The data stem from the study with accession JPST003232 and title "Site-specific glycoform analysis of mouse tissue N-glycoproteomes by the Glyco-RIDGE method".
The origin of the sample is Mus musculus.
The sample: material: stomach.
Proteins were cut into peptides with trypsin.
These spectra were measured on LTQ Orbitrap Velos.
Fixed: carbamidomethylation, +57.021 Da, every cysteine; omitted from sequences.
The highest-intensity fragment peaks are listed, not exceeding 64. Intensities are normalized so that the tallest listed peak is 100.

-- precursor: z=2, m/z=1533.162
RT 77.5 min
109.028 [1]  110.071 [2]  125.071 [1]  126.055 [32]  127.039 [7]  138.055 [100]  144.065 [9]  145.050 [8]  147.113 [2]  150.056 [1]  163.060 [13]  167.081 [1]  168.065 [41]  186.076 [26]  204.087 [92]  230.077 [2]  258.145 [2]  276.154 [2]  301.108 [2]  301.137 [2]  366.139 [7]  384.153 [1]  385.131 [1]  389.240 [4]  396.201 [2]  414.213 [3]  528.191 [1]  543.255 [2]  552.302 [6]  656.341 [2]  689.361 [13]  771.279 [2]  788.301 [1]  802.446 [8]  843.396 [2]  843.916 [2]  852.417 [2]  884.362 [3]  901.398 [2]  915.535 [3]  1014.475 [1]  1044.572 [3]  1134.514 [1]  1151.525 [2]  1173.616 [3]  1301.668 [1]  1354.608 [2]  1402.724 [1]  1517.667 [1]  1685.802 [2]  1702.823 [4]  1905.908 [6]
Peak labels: 110.071: H immonium, 138.055: HexNAc fragment oxonium, 144.065: HexNAc fragment oxonium, 147.113: y1, 168.065: HexNAc-2H2O oxonium, 186.076: HexNAc-H2O oxonium, 204.087: HexNAc oxonium, 230.077: b2, 258.145: y2-H2O, 276.154: y2, 366.139: HexHexNAc oxonium, 384.153: b4-H2O, 385.131: b4-NH3, 389.240: y3, 414.213: internal LHY, 528.191: Hex2HexNAc oxonium, 543.255: internal HYLE, 552.302: y4, 689.361: y5, 771.279: b7-NH3, 788.301: b7, 802.446: y6, 884.362: b8-NH3, 901.398: b8, 915.535: y7, 1014.475: b9, 1044.572: y8, 1134.514: b10-NH3, 1151.525: b10, 1173.616: y9, 1301.668: y10, 1402.724: y11, 1702.823: Y0, 1905.908: Y1
Peptide call: DNATQEEILHYLEK plus an N-glycan near 1362 Da; its composition is open
Est. probability: 90%
Observed mass: 3064.309 Da